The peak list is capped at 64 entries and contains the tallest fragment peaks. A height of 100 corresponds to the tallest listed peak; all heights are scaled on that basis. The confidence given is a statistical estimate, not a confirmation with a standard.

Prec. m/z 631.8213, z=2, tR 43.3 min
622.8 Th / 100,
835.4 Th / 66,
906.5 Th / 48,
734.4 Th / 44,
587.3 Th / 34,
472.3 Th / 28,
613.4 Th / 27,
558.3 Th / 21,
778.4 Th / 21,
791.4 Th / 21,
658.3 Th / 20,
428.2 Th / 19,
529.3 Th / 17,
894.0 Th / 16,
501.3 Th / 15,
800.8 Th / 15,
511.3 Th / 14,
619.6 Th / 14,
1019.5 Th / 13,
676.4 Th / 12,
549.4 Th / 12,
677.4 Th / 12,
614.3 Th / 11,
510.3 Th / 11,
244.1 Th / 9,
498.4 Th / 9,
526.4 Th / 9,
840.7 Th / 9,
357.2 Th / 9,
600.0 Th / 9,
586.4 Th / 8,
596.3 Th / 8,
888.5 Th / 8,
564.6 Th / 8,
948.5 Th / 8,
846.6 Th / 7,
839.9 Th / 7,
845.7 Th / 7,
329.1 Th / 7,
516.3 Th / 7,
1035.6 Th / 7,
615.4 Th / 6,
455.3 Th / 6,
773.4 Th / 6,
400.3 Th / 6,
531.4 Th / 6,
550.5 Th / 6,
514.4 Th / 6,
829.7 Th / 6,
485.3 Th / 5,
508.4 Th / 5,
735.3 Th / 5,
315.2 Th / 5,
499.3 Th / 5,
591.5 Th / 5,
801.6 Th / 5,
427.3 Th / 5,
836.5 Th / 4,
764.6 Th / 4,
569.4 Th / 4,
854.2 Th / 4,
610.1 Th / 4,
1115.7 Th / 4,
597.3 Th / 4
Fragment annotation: 244.1 -> b3, 357.2 -> b4, 400.3 -> a5, 428.2 -> b5, 455.3 -> y4-NH3, 472.3 -> y4, 501.3 -> a6 or y9-H2O++, 510.3 -> y9++, 511.3 -> b6-H2O, 529.3 -> b6, 558.3 -> b11++, 569.4 -> y5-H2O, 587.3 -> y5, 622.8 -> precursor-H2O++, 658.3 -> b7-H2O, 676.4 -> b7, 734.4 -> y6, 735.3 -> y6 M+1, 773.4 -> b8-H2O, 791.4 -> b8, 835.4 -> y7, 836.5 -> y7 M+1, 888.5 -> b9, 906.5 -> y8, 1019.5 -> y9, 1115.7 -> b11
Peptide matches:
#1 SGVIATFDPARE (confident, 99%)
Intensity explained: 63%
Backbone bonds with an ion: 8 of 11
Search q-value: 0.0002
Precursor neutral mass: 1261.628 Da

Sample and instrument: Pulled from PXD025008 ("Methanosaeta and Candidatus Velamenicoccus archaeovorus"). Experimental condition: run type: fraction series; organism: Methanosaeta and Candidatus Velamenicoccus archaeovorus (enrichment culture); material: cells; medium: methanogenic medium with limonene as carbon source; extract: 10 000 S pellet (10kS cells); fraction: gel slice 01. Cleaved with trypsin. Fragmentation: CID; instrument: LTQ Orbitrap Velos. Low-resolution MS/MS; allow 0.5 m/z on fragment masses.